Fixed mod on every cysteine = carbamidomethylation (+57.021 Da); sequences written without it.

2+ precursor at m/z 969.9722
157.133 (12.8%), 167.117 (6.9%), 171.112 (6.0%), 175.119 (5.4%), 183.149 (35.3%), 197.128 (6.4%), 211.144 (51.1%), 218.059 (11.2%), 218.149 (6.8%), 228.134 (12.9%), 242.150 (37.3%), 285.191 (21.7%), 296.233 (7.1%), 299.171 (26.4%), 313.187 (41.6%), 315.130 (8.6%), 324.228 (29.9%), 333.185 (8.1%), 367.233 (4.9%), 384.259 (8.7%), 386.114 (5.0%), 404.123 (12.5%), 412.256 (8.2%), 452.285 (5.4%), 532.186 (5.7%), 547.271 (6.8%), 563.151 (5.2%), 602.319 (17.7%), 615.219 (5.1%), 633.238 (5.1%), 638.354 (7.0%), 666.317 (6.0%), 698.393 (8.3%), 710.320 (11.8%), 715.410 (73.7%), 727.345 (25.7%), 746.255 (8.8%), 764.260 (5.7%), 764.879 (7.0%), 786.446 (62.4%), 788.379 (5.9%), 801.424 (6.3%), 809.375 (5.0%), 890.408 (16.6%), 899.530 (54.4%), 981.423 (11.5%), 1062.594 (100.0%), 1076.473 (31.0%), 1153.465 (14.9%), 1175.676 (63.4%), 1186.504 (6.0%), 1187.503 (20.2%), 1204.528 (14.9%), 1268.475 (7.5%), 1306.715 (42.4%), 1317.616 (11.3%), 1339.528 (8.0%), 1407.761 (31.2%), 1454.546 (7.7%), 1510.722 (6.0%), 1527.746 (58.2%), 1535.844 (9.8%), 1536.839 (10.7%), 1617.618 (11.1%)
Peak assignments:
  175.119 y1+
  333.185 y3+
  715.410 y7+
  786.446 y8+
  899.530 y9+
  1062.594 y10+
  1175.676 y11+
  1306.715 y12+
  1407.761 y13+
  218.059 b2+
  404.123 b4+
  532.186 b5+
  633.238 b6+
  764.260 b7+
  386.114 b4-H2O+
  615.219 b6-H2O+
  746.255 b7-H2O+
  315.130 int. GEQ
Best candidate: GCGEQTMIYLAPTLAASR
Assignment confidence: 0.99
Other candidates: none
Chemical formula: C82H135N23O27S2
Calculated monoisotopic mass: 1937.9339 Da
Precursor error: -2.1 ppm
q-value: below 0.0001
Residues whose order the peaks leave open: G1-C2, G3-E4, P12-A15, A16-S17

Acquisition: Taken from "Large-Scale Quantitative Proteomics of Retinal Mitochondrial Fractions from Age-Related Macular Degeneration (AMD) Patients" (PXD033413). Taxonomy: Homo sapiens. Sample conditions: material: retinal pigment epithelium, organelle-enriched fraction; clinical group: no AMD (Minnesota Grading System stage 1). Digestion protease: trypsin. Instrument of acquisition: Orbitrap Fusion Lumos.